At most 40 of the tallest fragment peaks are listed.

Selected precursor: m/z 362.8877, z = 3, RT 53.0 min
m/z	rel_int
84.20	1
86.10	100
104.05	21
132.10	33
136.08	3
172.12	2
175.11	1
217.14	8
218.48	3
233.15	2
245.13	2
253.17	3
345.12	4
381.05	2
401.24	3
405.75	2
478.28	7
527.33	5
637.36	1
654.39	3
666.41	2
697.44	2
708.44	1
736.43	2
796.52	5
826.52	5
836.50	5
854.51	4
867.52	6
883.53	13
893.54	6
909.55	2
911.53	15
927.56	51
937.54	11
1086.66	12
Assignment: MLRPRVTTL (firm, 99%)
Mods: none
Molecular formula: C47H87N15O12S
Theoretical neutral mass: 1085.6379 Da
Precursor error: +3.1 ppm
Explained intensity: 63%
Bond coverage: 5 of 8
Labelled peaks: Imm-L/I = 86.10 | y1 = 132.10 | Imm-M = 104.05 | prec = 1086.66 | b8-H2O = 937.54 | a2 = 217.14 | b8++ = 478.28 | b7-H2O = 836.50 | a7 = 826.52 | b7 = 854.51 | b5 = 654.39 | b3 = 401.24 | b2 = 245.13 | y2 = 233.15 | b6-NH3 = 736.43 | b5-NH3 = 637.36

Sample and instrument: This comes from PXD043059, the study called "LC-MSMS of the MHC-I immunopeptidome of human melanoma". Species sampled: Homo sapiens. Recorded for this sample: extract: MHC class I immunoprecipitated peptides. Enzyme: none (no digestion step). Instrument = orbitrap.